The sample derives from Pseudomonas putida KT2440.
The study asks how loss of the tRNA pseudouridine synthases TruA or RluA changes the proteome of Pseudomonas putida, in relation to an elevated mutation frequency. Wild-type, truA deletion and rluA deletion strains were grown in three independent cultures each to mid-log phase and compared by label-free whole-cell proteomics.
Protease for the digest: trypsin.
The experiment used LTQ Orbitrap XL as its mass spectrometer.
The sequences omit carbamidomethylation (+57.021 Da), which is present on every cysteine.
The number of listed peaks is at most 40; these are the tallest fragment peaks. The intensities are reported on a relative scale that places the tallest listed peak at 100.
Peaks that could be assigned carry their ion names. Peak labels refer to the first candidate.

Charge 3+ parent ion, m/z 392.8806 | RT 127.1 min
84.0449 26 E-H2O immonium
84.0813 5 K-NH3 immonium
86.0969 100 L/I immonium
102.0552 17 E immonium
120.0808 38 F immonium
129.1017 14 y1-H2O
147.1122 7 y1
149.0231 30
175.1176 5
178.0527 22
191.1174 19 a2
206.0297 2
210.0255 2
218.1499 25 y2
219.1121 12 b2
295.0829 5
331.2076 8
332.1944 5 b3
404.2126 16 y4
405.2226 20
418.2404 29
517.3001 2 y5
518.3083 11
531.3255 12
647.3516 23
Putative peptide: AFIAEQIADAK [very high, 99%]
Modifications: none; Molecular formula: C53H85N13O17; Matched intensity: 63%; Bond coverage: 6 of 10; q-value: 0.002; Precursor neutral mass: 1175.620 Da; Stretches of unproven order: A1-F2, A4-Q6, A8-D9
Likely also present: RFTIELSGVR, 3+, precursor 393.23. Ions: 175.1176 y1, 331.2076 y3, 405.2226 b3, 418.2404 y4, 518.3083 b4, 531.3255 y5, 647.3516 b5